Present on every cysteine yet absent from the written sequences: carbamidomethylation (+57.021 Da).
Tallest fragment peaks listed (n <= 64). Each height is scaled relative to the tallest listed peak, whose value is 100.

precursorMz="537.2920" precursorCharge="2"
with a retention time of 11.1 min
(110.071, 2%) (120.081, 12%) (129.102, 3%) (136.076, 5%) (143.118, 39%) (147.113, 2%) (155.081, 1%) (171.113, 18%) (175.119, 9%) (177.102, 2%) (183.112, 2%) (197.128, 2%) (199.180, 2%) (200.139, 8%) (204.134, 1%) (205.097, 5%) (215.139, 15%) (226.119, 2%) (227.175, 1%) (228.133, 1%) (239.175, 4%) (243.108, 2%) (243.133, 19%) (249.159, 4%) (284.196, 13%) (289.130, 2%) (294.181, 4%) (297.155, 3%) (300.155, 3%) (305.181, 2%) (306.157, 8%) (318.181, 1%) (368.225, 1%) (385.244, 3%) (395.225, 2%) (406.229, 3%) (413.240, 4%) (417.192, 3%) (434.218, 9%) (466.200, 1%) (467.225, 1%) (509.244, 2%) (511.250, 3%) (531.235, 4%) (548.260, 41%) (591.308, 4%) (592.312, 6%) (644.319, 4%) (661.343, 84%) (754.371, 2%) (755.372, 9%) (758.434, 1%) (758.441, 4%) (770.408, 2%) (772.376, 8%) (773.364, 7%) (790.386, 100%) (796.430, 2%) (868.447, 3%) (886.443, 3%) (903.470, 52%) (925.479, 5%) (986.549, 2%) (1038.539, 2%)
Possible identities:
* GLLELNQMR: 99%
Modifications: none; Elemental formula: C45H80N14O14S; Calculated monoisotopic mass: 1072.5699 Da; Precursor mass error: -0.4 ppm; Intensity explained: 80%; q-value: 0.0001; Order taken from the database: G1-L2
Fragment assignments:
| m/z | ion |
|---|---|
| 143.12 | a2 |
| 171.11 | b2 |
| 175.12 | y1 |
| 199.18 | LL-28 internal |
| 200.14 | LN-28 internal |
| 215.14 | LE-28 internal |
| 227.18 | LL internal |
| 228.13 | LN internal |
| 243.11 | NQ internal |
| 243.13 | LE internal |
| 284.20 | b3 |
| 289.13 | y2-17 |
| 306.16 | y2 |
| 385.24 | a4 |
| 395.23 | b4-18 |
| 413.24 | b4 |
| 417.19 | y3-17 |
| 434.22 | y3 |
| 531.24 | y4-17 |
| 548.26 | y4 |
| 644.32 | y5-17 |
| 661.34 | y5 |
| 772.38 | y6-18 |
| 773.36 | y6-17 |
| 790.39 | y6 |
| 886.44 | y7-17 |
| 903.47 | y7 |

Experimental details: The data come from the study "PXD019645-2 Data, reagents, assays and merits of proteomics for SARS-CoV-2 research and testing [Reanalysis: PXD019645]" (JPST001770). For digestion, trypsin was used. MS/MS acquired on Orbitrap Fusion Lumos.